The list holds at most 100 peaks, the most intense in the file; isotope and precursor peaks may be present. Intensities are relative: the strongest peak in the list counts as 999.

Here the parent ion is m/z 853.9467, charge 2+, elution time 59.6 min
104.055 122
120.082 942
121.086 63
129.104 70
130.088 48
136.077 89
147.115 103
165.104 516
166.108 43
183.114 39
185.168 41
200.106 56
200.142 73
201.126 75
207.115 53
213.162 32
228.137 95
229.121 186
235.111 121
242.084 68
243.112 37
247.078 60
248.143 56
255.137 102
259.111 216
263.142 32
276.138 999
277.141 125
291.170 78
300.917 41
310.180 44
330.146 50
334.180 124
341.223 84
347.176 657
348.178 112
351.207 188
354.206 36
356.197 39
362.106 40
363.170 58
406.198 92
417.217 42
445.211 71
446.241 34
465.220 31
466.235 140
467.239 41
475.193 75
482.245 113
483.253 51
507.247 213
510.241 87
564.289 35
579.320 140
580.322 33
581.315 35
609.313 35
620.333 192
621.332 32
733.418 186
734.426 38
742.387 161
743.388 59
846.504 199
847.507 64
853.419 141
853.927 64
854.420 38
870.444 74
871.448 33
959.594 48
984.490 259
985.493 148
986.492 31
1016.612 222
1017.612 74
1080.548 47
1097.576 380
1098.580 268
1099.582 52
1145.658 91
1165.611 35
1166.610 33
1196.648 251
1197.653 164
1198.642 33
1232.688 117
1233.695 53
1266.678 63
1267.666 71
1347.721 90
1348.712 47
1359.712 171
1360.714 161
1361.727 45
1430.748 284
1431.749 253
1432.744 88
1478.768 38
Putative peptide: LDMDSEGLLLLTDSGK (confidence 0.90)
Formula: C72H123N17O28S; Calculated mass: 1705.8444 Da; Precursor error: +20.2 ppm; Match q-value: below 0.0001; Neutral mass: 1705.879 Da
Peaks accounted for: 147.115 (y1); 291.170 (y3); 406.198 (y4); 507.247 (y5); 620.333 (y6); 733.418 (y7); 846.504 (y8); 959.594 (y9); 1016.612 (y10); 1145.658 (y11); 1232.688 (y12); 1347.721 (y13); 1478.768 (y14); 229.121 (b2); 475.193 (b4); 129.104 (y1-H2O); 130.088 (y1-NH3); 201.126 (a2); 362.106 (internal-DMD); 104.055 (M immonium); 621.332 (y6 isotope); 734.426 (y7 isotope); 847.507 (y8 isotope); 1017.612 (y10 isotope); 1233.695 (y12 isotope)
Probable co-eluting peptide: FQAYVLNQYLDGFK, charge 2, m/z 853.43; its peaks: 276.138 (b2); 347.176 (b3); 351.207 (y3); 466.235 (y4); 510.241 (b4); 579.320 (y5); 609.313 (b5); 742.387 (y6); 870.444 (y7); 984.490 (y8); 1097.576 (y9); 1196.648 (y10); 1359.712 (y11); 1430.748 (y12)

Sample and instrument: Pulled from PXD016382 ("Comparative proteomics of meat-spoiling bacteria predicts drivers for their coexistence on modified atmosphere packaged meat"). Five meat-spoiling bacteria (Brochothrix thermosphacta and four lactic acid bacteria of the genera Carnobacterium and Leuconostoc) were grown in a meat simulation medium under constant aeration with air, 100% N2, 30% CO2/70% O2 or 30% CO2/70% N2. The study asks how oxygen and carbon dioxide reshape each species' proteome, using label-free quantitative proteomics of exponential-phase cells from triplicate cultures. Sample details: material: bacterial cells; medium: meat simulation medium; time: exponential growth phase. The proteins underwent trypsin digestion. MS instrument: Q Exactive HF-X | fragmentation: HCD.